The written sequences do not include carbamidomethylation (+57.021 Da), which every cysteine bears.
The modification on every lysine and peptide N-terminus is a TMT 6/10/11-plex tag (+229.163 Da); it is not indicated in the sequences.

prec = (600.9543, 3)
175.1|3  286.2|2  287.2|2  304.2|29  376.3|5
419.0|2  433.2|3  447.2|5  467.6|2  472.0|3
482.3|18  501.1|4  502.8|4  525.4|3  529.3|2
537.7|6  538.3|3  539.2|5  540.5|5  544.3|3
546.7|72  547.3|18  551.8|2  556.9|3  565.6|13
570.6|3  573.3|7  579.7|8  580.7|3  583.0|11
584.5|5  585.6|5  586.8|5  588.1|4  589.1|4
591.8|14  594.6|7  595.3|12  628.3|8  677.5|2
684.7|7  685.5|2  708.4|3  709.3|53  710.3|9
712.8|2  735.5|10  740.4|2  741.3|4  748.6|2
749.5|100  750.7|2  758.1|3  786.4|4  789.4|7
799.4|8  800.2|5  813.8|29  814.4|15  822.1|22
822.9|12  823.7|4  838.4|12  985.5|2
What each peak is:
175.1,y1
286.2,y2-H2O
304.2,y2
433.2,y3
447.2,b2
482.3,y7++
529.3,y4-NH3
546.7,y8++
628.3,b8++
709.3,b4
710.3,b4 isotope
749.5,b10++
813.8,b11++
838.4,b5
985.5,b6
Putative peptide: GCFDEFNRLEER [confident]
Molecular formula: C74[13C]4H118N21[15N]O25S
Calculated mass: 1799.8464 Da
Matched intensity: 55%
Backbone bonds with an ion: 8 of 11
Observed mass: 1799.841 Da

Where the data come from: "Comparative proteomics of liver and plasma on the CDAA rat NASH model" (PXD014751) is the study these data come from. Source species: Rattus norvegicus. Sample details: strain: Han Wistar (RjHan:WI); time: 12 weeks on diet; diet: CDAA and CSAA animals mixed in one TMT plex. Proteolytic enzyme: trypsin. MS instrument: Orbitrap Fusion Lumos | fragmentation: CID. MS2 resolution: low (0.5 m/z tolerance).